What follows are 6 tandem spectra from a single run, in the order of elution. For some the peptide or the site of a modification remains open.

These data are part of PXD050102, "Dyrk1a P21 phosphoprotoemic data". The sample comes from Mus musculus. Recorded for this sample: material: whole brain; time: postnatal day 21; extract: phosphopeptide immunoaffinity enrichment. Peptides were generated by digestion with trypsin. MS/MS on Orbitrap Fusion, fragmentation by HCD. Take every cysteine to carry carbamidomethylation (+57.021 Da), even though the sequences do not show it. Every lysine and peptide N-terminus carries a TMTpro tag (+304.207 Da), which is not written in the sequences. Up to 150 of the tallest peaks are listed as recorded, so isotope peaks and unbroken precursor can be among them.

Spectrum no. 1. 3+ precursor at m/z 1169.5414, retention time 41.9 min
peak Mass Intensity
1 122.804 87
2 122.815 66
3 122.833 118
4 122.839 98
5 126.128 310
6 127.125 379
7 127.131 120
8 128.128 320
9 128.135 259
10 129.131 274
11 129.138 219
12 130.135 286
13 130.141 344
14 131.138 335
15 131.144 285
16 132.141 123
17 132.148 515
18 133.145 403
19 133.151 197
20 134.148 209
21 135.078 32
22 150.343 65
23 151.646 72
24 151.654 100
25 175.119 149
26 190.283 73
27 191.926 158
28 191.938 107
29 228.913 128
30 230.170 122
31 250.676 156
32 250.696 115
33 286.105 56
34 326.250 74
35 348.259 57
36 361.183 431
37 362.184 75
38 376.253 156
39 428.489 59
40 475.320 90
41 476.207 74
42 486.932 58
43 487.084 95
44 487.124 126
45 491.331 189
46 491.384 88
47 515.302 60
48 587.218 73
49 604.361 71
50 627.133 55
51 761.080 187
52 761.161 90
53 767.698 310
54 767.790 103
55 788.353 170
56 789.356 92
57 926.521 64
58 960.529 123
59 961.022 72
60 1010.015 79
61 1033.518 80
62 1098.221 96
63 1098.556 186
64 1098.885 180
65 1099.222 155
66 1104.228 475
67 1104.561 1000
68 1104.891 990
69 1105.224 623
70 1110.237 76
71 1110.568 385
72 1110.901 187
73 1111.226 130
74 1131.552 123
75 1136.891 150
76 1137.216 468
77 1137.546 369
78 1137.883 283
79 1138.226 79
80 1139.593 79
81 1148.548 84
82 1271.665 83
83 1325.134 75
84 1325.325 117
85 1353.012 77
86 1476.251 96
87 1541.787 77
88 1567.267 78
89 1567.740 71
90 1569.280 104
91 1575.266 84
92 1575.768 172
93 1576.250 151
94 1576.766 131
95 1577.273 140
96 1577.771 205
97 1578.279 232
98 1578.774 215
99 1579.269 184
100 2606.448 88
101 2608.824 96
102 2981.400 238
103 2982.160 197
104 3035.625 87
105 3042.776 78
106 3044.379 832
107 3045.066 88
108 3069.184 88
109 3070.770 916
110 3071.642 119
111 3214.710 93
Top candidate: AVEEQGDDQDS[Phospho]EKS[Phospho]KPAGSDGER, probability 0.90
Explained intensity: 35%
Annotated peaks: 126.128 -> reporter, 127.125 -> reporter, 127.131 -> reporter, 128.128 -> reporter, 128.135 -> reporter, 129.131 -> reporter, 129.138 -> reporter, 130.135 -> reporter, 130.141 -> reporter, 131.138 -> reporter, 131.144 -> reporter, 132.141 -> reporter, 132.148 -> reporter, 133.145 -> reporter, 133.151 -> reporter, 134.148 -> reporter, 175.119 -> y1, 348.259 -> a1, 361.183 -> y3, 362.184 -> y3 isotope, 376.253 -> b1, 475.320 -> b2, 476.207 -> y4, 604.361 -> b3, 788.353 -> y8, 789.356 -> y8 isotope, 1033.518 -> b7, 1136.891 -> parent-H3PO4^3+, 1137.216 -> parent-H3PO4^3+ isotope, 1137.546 -> parent-H3PO4^3+ 2nd isotope, 1137.883 -> parent-H3PO4^3+ 3rd isotope, 1148.548 -> b8

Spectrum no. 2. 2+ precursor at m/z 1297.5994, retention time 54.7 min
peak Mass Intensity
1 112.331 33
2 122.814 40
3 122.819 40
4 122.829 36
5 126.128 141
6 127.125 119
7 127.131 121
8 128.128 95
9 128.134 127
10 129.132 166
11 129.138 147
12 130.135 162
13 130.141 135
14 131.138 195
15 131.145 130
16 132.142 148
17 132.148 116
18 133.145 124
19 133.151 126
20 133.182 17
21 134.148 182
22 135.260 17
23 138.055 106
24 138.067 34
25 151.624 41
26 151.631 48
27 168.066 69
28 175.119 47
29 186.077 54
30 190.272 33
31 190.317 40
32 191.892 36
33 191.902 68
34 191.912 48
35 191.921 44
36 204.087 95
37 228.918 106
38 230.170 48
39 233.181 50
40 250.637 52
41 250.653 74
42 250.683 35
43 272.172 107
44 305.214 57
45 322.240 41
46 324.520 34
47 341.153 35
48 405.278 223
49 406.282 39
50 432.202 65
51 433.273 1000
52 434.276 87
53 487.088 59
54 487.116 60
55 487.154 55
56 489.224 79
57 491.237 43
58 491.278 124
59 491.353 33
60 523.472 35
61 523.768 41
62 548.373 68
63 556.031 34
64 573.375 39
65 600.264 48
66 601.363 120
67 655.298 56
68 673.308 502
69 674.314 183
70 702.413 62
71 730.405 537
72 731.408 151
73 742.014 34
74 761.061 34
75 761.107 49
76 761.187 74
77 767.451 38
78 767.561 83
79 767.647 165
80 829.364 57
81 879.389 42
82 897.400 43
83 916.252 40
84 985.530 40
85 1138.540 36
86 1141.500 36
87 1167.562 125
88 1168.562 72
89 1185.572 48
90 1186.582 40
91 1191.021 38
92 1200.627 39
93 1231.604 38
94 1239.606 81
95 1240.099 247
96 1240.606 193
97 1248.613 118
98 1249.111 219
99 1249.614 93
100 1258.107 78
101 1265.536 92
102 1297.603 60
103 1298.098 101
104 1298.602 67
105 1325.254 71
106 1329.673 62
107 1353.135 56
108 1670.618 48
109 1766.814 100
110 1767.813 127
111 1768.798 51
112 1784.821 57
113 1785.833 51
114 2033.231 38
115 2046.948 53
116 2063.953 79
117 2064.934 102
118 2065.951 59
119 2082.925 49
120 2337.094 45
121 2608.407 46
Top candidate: QPAEPGTSQEPGLASS[Phospho]PSGCPR, probability 0.95; QPAEPGTSQEPGLAS[Phospho]SPSGCPR, probability 0.05
These differ only in where the modification sits.
Explained intensity: 63%
Annotated peaks (best match): 126.128 -> reporter, 127.125 -> reporter, 127.131 -> reporter, 128.128 -> reporter, 128.134 -> reporter, 129.132 -> reporter, 129.138 -> reporter, 130.135 -> reporter, 130.141 -> reporter, 131.138 -> reporter, 131.145 -> reporter, 132.142 -> reporter, 132.148 -> reporter, 133.145 -> reporter, 133.151 -> reporter, 134.148 -> reporter, 175.119 -> y1, 272.172 -> y2, 305.214 -> cleaved tag, 405.278 -> a1, 406.282 -> a1 isotope, 432.202 -> y3, 433.273 -> b1, 434.276 -> b1 isotope, 489.224 -> y4, 600.264 -> PGTSQE internal, 601.363 -> b3, 655.298 -> y6-H2O, 673.308 -> y6, 674.314 -> y6 isotope, 702.413 -> a4, 730.405 -> b4, 731.408 -> b4 isotope, 829.364 -> y8-H3PO4, 985.530 -> b7, 1167.562 -> y12-H3PO4, 1168.562 -> y12-H3PO4 isotope, 1200.627 -> b9, 1248.613 -> parent-H3PO4^2+, 1249.111 -> parent-H3PO4^2+ isotope, 1249.614 -> parent-H3PO4^2+ 2nd isotope, 1265.536 -> y12, 1297.603 -> parent^2+, 1298.098 -> parent^2+ isotope, 1298.602 -> parent^2+ 2nd isotope, 1329.673 -> b10, 1766.814 -> y18-H3PO4, 1767.813 -> y18-H3PO4 isotope, 2063.953 -> y21-H3PO4

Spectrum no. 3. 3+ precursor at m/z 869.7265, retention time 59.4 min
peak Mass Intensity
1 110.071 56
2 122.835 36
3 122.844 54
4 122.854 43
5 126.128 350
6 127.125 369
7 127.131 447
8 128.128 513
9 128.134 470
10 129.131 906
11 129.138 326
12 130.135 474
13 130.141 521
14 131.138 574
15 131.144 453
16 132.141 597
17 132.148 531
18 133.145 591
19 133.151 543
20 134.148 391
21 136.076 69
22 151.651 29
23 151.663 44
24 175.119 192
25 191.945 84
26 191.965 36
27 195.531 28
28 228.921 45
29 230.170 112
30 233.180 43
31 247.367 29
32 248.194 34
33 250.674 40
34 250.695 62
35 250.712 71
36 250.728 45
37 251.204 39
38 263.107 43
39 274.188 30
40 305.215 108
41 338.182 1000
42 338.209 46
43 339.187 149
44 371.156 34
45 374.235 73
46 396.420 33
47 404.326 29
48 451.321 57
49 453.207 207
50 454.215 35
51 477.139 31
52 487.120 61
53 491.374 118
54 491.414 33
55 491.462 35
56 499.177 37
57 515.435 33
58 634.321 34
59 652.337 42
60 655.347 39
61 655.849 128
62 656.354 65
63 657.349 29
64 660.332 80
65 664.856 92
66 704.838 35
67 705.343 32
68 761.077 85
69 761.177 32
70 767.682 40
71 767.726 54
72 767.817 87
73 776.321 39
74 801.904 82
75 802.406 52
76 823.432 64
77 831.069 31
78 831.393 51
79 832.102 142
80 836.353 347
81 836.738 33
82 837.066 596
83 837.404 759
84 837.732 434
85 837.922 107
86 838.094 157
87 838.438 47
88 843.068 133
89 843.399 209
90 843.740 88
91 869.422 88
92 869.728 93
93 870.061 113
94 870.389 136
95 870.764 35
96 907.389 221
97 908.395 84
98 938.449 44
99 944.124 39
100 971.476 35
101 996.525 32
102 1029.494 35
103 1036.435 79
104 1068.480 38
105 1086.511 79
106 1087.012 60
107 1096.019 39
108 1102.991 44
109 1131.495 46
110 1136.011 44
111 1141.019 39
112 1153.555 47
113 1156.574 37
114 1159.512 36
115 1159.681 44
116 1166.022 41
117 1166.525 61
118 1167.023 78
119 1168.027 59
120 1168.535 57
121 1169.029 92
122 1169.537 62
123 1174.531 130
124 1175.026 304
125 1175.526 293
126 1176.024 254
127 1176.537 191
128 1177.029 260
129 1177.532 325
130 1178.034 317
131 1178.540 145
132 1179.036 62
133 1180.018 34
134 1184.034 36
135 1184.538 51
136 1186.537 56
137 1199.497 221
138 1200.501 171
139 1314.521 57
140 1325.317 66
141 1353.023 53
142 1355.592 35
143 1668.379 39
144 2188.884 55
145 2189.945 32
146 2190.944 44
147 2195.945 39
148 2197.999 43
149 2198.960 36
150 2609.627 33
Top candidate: S[Phospho]MEKEDYEAPGNDDYR, probability 0.99
Explained intensity: 65%
Annotated peaks: 126.128 -> reporter, 127.125 -> reporter, 127.131 -> reporter, 128.128 -> reporter, 128.134 -> reporter, 129.131 -> reporter, 129.138 -> reporter, 130.135 -> reporter, 130.141 -> reporter, 131.138 -> reporter, 131.144 -> reporter, 132.141 -> reporter, 132.148 -> reporter, 133.145 -> reporter, 133.151 -> reporter, 134.148 -> reporter, 136.076 -> imm. Y, 175.119 -> y1, 305.215 -> cleaved tag, 338.182 -> y2, 339.187 -> y2 isotope, 453.207 -> y3, 499.177 -> PGNDD internal, 634.321 -> b3-H3PO4, 655.849 -> b6-H3PO4^2+, 656.354 -> b6-H3PO4^2+ isotope, 704.838 -> b6^2+, 705.343 -> b6^2+ isotope, 801.904 -> b8-H3PO4^2+, 802.406 -> b8-H3PO4^2+ isotope, 836.353 -> y7, 837.066 -> parent-H3PO4^3+, 837.404 -> parent-H3PO4^3+ isotope, 837.732 -> parent-H3PO4^3+ 2nd isotope, 869.728 -> parent^3+, 870.061 -> parent^3+ isotope, 870.389 -> parent^3+ 2nd isotope, 907.389 -> y8, 908.395 -> y8 isotope, 971.476 -> b12-H3PO4^2+, 1036.435 -> y9, 1068.480 -> y15^2+, 1086.511 -> b14-H3PO4^2+, 1087.012 -> b14-H3PO4^2+ isotope, 1199.497 -> y10, 1200.501 -> y10 isotope, 1314.521 -> y11

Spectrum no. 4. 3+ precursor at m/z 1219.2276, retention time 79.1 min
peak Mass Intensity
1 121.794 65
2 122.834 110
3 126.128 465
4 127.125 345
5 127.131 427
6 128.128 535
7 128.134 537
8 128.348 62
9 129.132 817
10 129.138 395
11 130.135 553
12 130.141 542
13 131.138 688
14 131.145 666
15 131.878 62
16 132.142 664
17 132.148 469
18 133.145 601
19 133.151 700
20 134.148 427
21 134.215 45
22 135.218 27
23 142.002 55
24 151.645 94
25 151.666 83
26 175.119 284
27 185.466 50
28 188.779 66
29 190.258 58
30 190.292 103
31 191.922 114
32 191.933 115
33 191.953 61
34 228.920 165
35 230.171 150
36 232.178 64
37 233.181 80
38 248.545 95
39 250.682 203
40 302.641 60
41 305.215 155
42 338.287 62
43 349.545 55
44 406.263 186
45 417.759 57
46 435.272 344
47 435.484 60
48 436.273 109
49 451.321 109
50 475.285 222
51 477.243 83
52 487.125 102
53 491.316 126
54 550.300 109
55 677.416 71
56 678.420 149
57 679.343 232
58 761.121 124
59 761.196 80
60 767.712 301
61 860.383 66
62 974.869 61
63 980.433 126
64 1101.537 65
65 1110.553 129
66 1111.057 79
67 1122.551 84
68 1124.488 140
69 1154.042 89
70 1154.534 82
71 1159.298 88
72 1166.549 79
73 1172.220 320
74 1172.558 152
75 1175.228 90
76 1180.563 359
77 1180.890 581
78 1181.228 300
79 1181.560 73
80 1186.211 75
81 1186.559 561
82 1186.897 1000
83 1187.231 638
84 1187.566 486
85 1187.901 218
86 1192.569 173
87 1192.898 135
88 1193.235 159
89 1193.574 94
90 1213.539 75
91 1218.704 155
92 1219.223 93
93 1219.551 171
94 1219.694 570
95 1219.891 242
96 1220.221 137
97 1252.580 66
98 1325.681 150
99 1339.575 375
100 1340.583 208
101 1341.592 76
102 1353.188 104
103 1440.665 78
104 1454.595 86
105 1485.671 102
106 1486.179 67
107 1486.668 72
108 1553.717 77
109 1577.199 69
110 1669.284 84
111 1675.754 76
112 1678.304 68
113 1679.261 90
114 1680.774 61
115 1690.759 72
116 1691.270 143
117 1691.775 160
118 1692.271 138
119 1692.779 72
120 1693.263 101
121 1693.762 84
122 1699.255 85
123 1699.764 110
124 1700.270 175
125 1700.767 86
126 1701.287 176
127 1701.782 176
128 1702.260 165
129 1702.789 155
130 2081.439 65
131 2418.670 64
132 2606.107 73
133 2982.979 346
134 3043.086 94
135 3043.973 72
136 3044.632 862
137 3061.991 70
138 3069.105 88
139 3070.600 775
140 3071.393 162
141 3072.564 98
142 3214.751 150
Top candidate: TS[Phospho]IGSSSSEEYKQEDSQGSGEDEDFIR, probability 0.50; TSIGS[Phospho]SSSEEYKQEDSQGSGEDEDFIR, probability 0.30; TSIGSS[Phospho]SSEEYKQEDSQGSGEDEDFIR, probability 0.10
These differ only in where the modification sits.
Annotated peaks (best match): 126.128 -> reporter, 127.125 -> reporter, 127.131 -> reporter, 128.128 -> reporter, 128.134 -> reporter, 129.132 -> reporter, 129.138 -> reporter, 130.135 -> reporter, 130.141 -> reporter, 131.138 -> reporter, 131.145 -> reporter, 132.142 -> reporter, 132.148 -> reporter, 133.145 -> reporter, 133.151 -> reporter, 134.148 -> reporter, 175.119 -> y1, 305.215 -> cleaved tag, 406.263 -> b1, 435.272 -> y3, 436.273 -> y3 isotope, 475.285 -> b2-H3PO4, 550.300 -> y4, 679.343 -> y5, 980.433 -> y8, 1101.537 -> b14^2+, 1124.488 -> y10, 1154.042 -> y17^2+, 1186.559 -> parent-H3PO4^3+, 1186.897 -> parent-H3PO4^3+ isotope, 1187.231 -> parent-H3PO4^3+ 2nd isotope, 1187.566 -> parent-H3PO4^3+ 3rd isotope, 1213.539 -> parent-NH3^3+, 1219.223 -> parent^3+, 1219.551 -> parent^3+ isotope, 1219.891 -> parent^3+ 2nd isotope, 1220.221 -> parent^3+ 3rd isotope, 1339.575 -> y12, 1340.583 -> y12 isotope, 1341.592 -> y12 2nd isotope, 1454.595 -> y13, 1485.671 -> y24^2+, 1486.179 -> y24^2+ isotope, 1486.668 -> y24^2+ 2nd isotope

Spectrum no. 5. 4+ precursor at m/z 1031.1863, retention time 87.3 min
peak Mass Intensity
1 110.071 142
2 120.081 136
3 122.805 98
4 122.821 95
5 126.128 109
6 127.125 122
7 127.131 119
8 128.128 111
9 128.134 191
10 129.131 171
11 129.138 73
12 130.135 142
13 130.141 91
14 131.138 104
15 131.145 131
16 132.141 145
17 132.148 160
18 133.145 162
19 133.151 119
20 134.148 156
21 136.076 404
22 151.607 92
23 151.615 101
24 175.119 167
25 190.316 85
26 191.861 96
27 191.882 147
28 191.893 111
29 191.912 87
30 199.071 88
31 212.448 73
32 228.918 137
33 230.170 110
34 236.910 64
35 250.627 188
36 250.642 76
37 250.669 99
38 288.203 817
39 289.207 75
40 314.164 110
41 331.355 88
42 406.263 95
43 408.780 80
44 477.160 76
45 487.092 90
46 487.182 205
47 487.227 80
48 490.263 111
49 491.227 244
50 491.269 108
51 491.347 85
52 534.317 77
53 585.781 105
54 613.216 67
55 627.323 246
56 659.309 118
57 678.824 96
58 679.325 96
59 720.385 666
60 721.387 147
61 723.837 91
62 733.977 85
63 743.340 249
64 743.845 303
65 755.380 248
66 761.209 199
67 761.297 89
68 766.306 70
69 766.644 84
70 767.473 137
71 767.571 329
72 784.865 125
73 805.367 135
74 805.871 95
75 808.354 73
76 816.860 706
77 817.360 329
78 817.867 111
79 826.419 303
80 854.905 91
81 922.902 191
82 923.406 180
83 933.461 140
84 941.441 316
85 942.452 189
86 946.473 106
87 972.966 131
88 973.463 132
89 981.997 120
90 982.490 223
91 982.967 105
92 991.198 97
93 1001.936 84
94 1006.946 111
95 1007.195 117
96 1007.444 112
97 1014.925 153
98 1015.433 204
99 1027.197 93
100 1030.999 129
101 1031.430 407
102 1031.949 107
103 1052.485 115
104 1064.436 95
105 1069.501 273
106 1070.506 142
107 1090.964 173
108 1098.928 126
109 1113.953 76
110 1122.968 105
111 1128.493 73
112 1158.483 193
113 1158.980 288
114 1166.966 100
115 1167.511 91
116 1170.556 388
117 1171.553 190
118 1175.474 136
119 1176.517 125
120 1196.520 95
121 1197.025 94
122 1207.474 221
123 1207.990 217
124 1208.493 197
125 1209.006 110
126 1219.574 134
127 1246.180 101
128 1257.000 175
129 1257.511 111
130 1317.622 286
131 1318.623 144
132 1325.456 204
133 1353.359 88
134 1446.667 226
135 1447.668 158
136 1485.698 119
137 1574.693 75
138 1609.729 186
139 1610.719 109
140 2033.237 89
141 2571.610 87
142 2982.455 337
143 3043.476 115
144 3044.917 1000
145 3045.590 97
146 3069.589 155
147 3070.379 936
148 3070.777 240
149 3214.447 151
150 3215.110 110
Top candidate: TGAGEPESADHEM[Oxidation]PDS[Phospho]DSEAVYEFTQDAQHSDLR, probability 0.85; TGAGEPESADHEM[Oxidation]PDSDS[Phospho]EAVYEFTQDAQHSDLR, probability 0.15
These differ only in where the modification sits.
Explained intensity: 54%
Annotated peaks (best match): 110.071 -> imm. H, 120.081 -> imm. F, 126.128 -> reporter, 127.125 -> reporter, 127.131 -> reporter, 128.128 -> reporter, 128.134 -> reporter, 129.131 -> reporter, 129.138 -> reporter, 130.135 -> reporter, 130.141 -> reporter, 131.138 -> reporter, 131.145 -> reporter, 132.141 -> reporter, 132.148 -> reporter, 133.145 -> reporter, 133.151 -> reporter, 134.148 -> reporter, 136.076 -> imm. Y, 175.119 -> y1, 288.203 -> y2, 289.207 -> y2 isotope, 314.164 -> y5^2+, 406.263 -> b1, 490.263 -> y4, 534.317 -> b3, 585.781 -> y10^2+, 627.323 -> y5, 659.309 -> y11^2+, 678.824 -> b11^2+, 679.325 -> b11^2+ isotope, 720.385 -> b5, 721.387 -> b5 isotope, 723.837 -> y12^2+, 743.340 -> b12^2+, 743.845 -> b12^2+ isotope, 755.380 -> y6, 805.367 -> y13^2+, 805.871 -> y13^2+ isotope, 816.860 -> b13^2+, 817.360 -> b13^2+ isotope, 817.867 -> b13^2+ 2nd isotope, 826.419 -> y7, 854.905 -> y14^2+, 922.902 -> b15^2+, 923.406 -> b15^2+ isotope, 941.441 -> y8, 942.452 -> y8 isotope, 946.473 -> b7, 1014.925 -> b17-H3PO4^2+, 1015.433 -> b17-H3PO4^2+ isotope, 1052.485 -> y9-NH3, 1069.501 -> y9, 1070.506 -> y9 isotope, 1122.968 -> b19-H3PO4^2+, 1158.483 -> b20-H3PO4^2+, 1158.980 -> b20-H3PO4^2+ isotope, 1170.556 -> y10, 1171.553 -> y10 isotope, 1196.520 -> y21-H3PO4^2+, 1197.025 -> y21-H3PO4^2+ isotope, 1207.474 -> b20^2+, 1219.574 -> b10, 1257.000 -> b21^2+, 1257.511 -> b21^2+ isotope, 1317.622 -> y11, 1318.623 -> y11 isotope, 1446.667 -> y12, 1447.668 -> y12 isotope, 1485.698 -> b12, 1609.729 -> y13, 1610.719 -> y13 isotope

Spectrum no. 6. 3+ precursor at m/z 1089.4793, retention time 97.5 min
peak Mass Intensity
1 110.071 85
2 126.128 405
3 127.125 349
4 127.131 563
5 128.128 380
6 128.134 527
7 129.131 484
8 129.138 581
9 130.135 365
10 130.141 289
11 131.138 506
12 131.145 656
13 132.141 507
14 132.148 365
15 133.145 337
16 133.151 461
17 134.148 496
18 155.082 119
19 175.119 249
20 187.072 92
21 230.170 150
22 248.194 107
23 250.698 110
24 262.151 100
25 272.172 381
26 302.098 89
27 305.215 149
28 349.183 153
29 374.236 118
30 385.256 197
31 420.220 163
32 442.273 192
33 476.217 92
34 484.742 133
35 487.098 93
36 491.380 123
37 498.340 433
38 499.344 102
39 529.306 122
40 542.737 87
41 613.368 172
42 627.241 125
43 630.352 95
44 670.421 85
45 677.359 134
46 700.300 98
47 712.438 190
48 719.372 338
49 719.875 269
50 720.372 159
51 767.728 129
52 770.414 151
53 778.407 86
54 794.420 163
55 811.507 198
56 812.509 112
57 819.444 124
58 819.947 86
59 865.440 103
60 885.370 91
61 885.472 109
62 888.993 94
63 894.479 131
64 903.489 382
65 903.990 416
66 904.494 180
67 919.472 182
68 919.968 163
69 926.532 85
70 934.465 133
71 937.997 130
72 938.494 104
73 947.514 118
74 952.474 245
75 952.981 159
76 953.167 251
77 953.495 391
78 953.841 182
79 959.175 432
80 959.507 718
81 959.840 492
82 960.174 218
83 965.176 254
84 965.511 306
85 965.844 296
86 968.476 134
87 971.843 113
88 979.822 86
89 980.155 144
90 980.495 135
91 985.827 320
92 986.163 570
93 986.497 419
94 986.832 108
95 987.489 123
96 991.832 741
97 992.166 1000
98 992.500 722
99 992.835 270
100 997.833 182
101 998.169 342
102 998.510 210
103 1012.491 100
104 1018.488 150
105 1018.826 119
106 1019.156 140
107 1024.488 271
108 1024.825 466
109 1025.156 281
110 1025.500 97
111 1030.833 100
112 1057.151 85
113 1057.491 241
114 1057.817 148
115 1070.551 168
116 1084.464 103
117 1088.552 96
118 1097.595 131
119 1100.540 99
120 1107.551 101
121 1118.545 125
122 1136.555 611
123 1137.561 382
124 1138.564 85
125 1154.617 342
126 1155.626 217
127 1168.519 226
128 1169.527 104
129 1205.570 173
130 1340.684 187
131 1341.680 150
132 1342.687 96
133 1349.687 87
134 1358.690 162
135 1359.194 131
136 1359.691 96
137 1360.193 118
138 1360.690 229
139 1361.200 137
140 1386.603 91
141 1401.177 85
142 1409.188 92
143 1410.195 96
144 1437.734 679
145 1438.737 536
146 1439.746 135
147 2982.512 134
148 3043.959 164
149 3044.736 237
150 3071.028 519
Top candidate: HSTS[Phospho]ATDEGEDGEEPGEGGNDVVDLLPR, probability 0.75; HSTSAT[Phospho]DEGEDGEEPGEGGNDVVDLLPR, probability 0.20; HST[Phospho]SATDEGEDGEEPGEGGNDVVDLLPR, probability 0.05
These differ only in where the modification sits.
Annotated peaks (best match): 110.071 -> imm. H, 126.128 -> reporter, 127.125 -> reporter, 127.131 -> reporter, 128.128 -> reporter, 128.134 -> reporter, 129.131 -> reporter, 129.138 -> reporter, 130.135 -> reporter, 130.141 -> reporter, 131.138 -> reporter, 131.145 -> reporter, 132.141 -> reporter, 132.148 -> reporter, 133.145 -> reporter, 133.151 -> reporter, 134.148 -> reporter, 175.119 -> y1, 272.172 -> y2, 302.098 -> DEG internal, 305.215 -> cleaved tag, 385.256 -> y3, 442.273 -> b1, 476.217 -> b6-H2O^2+, 498.340 -> y4, 499.344 -> y4 isotope, 529.306 -> b2, 542.737 -> b7^2+, 613.368 -> y5, 630.352 -> b3, 712.438 -> y6, 719.372 -> y14^2+, 719.875 -> y14^2+ isotope, 720.372 -> y14^2+ 2nd isotope, 770.414 -> b5-H3PO4, 811.507 -> y7, 812.509 -> y7 isotope, 926.532 -> y8, 1084.464 -> b7, 1097.595 -> y10, 1154.617 -> y11, 1155.626 -> y11 isotope, 1340.684 -> y13, 1341.680 -> y13 isotope, 1342.687 -> y13 2nd isotope, 1437.734 -> y14, 1438.737 -> y14 isotope, 1439.746 -> y14 2nd isotope